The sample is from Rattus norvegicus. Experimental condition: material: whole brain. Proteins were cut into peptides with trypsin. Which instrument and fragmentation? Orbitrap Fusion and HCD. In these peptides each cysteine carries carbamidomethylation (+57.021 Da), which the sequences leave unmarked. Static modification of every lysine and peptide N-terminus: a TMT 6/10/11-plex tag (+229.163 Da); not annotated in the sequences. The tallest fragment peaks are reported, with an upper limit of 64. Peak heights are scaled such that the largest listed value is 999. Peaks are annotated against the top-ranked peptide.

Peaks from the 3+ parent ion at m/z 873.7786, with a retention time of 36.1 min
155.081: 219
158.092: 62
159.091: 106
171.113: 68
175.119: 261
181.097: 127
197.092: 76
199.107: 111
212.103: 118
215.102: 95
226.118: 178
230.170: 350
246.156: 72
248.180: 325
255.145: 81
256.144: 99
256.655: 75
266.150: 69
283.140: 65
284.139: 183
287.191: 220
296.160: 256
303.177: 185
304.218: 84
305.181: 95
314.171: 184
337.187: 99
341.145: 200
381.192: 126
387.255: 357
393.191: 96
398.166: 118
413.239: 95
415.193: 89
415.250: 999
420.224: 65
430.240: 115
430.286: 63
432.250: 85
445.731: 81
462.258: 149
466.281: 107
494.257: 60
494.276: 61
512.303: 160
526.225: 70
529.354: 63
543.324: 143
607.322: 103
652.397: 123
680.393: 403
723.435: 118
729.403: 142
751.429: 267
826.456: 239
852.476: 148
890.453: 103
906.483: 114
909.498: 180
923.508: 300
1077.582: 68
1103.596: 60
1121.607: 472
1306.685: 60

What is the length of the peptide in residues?
Length: 24 residues.

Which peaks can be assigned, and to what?
175.119 [y1], 246.156 [y2], 393.191 [y3], 607.322 [y5], 890.453 [y7], 445.731 [y7(2+)], 494.257 [y8(2+)], 287.191 [b1], 415.250 [b2], 512.303 [b3], 680.393 [b5], 751.429 [b6], 852.476 [b7], 909.498 [b8], 158.092 [y1-17], 430.240 [y4-64], 543.324 [y5-64], 729.403 [y6-64], 826.456 [y7-64], 923.508 [y8-64], 462.258 [y8-64(2+)], 1121.607 [y10-64], 1306.685 [y12-64], 387.255 [a2], 652.397 [a5], 723.435 [a6], 212.103 [internal GPG], 226.118 [internal PGA], 266.150 [internal PPA], 283.140 [internal GQP], 296.160 [internal PTP], 337.187 [internal PPAA], 341.145 [internal PGAD], 381.192 [internal PPW], 398.166 [internal DGQP], 494.276 [internal PPWI], 526.225 [internal PGADGQ], 159.091 [W immonium], 230.170 [tag ion]

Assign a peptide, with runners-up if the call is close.
GQPPAATGPGADGQPTPPWITM[+15.9949]AR (confidence 99%)

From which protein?
CRACD like (Cracdl, A0A8I6AQQ3), residues 1005 to 1028; number of other genes with the same peptide: 1.

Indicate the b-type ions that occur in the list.
b1, b2, b3, b5, b6, b7 and b8.

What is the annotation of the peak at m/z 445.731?
At m/z 445.731: y7(2+), corresponding to the last 7 residues (PWITMAR), charge 2+.